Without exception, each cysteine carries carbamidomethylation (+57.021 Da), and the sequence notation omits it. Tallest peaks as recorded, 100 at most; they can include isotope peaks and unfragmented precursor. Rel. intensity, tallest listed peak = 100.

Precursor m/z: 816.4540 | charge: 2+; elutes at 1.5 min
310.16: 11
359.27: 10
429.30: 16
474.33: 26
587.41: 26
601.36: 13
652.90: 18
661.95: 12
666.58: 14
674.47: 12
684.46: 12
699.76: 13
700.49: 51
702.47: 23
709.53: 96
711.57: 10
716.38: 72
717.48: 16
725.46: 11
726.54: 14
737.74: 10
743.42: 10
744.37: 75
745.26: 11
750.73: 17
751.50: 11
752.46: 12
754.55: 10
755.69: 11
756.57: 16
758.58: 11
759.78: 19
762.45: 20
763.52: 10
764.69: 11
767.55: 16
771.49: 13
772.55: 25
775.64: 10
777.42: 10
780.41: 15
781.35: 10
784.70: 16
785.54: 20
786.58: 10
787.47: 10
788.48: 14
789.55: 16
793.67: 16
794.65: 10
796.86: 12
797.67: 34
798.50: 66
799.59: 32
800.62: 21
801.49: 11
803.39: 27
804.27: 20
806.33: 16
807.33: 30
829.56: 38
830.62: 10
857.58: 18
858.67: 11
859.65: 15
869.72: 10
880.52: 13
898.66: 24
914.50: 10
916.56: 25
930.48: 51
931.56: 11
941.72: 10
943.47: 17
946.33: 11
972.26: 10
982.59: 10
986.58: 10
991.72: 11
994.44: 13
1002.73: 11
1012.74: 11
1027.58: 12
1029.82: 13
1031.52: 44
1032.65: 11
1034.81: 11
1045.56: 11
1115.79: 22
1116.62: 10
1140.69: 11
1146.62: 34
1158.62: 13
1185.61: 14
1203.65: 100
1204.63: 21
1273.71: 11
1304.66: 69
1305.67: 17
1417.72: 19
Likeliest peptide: ITLTGDTTIELDVLK (0.99)
Formula: C72H126N16O26 | Calculated mass: 1630.9029 Da | Precursor mass error: -5.8 ppm | Backbone bonds with an ion: 11 of 14 | Neutral mass: 1630.893 Da | Order not fixed by the main ion series: I1-T2, V13-K15
Fragment ions: 310.16 -> b3-H2O, 359.27 -> y3, 429.30 -> b4, 474.33 -> y4, 587.41 -> y5, 601.36 -> b6, 652.90 -> y12(2+), 700.49 -> y13-H2O(2+), 709.53 -> y13(2+), 716.38 -> y6, 717.48 -> y6 isotope, 803.39 -> b8, 807.33 -> p-H2O(2+), 829.56 -> y7, 830.62 -> y7 isotope, 916.56 -> b9, 930.48 -> y8, 931.56 -> y8 isotope, 1031.52 -> y9, 1032.65 -> y9 isotope, 1045.56 -> b10, 1146.62 -> y10, 1158.62 -> b11, 1185.61 -> y11-H2O, 1203.65 -> y11, 1204.63 -> y11 isotope, 1273.71 -> b12, 1304.66 -> y12, 1305.67 -> y12 isotope, 1417.72 -> y13

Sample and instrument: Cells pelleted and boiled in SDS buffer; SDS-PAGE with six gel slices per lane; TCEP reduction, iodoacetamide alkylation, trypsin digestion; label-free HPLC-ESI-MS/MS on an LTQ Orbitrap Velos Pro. Proteins were cut into peptides with trypsin. The measurements were made on LTQ Orbitrap Velos. Fragments were measured at unit resolution, so match them within 0.5 m/z.